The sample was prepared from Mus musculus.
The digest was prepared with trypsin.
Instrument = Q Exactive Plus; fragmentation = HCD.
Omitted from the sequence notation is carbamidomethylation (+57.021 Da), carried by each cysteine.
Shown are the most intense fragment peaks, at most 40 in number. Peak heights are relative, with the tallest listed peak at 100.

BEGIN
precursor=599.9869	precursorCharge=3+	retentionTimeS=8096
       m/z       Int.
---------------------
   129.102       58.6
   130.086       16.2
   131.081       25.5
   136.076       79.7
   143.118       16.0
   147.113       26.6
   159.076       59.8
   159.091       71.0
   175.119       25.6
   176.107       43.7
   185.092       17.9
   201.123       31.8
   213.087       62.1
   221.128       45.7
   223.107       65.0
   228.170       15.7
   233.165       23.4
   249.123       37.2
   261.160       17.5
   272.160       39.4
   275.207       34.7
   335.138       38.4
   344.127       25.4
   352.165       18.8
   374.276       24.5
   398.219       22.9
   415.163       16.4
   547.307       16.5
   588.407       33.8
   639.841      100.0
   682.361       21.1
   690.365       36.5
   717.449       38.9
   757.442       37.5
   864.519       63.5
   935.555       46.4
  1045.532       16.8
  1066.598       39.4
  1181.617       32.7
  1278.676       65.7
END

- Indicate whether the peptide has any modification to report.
  No, none.

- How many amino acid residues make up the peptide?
  Number of residues: 16.

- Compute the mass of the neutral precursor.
  Taking the proton mass 1.00728 off the m/z and then multiplying by 3 gives 1796.939 Da.

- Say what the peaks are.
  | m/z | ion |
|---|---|
| 129.102 | y1-H2O |
| 130.086 | y1-NH3 |
| 131.081 | a2 |
| 147.113 | y1 |
| 159.076 | b2 |
| 185.092 | internal PD-CO |
| 213.087 | internal PD |
| 221.128 | internal FT-CO |
| 228.170 | internal VK |
| 233.165 | internal LF-CO |
| 249.123 | internal FT |
| 261.160 | internal LF |
| 272.160 | b3 |
| 275.207 | y2 |
| 344.127 | internal PDM |
| 374.276 | y3 |
| 415.163 | internal PDMA |
| 588.407 | y5 |
| 639.841 | y11^2 |
| 690.365 | y12^2 |
| 717.449 | y6 |
| 864.519 | y7 |
| 935.555 | y8 |
| 1066.598 | y9 |
| 1181.617 | y10 |
| 1278.676 | y11 |

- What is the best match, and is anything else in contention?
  {"TGLFTPDMAFETIVKK": 0.99}

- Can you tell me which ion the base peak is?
  m/z: 639.841 | Ion: y11^2 | Description: the last 11 residues (PDMAFETIVKK), charge 2+